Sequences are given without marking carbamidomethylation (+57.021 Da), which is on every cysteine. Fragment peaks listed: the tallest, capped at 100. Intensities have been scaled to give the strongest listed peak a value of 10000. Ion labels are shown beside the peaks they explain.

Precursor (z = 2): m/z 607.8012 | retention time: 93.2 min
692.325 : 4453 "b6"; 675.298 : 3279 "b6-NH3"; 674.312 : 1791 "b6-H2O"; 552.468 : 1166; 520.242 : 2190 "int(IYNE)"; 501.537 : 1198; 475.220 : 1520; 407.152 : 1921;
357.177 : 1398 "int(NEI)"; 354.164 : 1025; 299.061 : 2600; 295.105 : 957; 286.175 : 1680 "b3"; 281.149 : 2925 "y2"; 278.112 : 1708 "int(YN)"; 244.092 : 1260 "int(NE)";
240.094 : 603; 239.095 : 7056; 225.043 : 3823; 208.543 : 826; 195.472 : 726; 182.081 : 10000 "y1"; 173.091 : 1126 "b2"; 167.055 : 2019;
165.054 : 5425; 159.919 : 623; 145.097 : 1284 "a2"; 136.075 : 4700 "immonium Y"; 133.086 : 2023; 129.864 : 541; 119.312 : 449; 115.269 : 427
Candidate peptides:
  TAIYNEIEVY, firm, 99%
Precursor error: +1.0 ppm
Bond coverage: 5 of 9
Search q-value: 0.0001
From protein: ATP-dependent 6-phosphofructokinase (pfkA, P65694)
Position in protein: 26-35
Protein's organism: Staphylococcus aureus

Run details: Sample source (organism): Staphylococcus aureus. The peptides result from digestion with trypsin. Mass spectrometer: Orbitrap Fusion Lumos.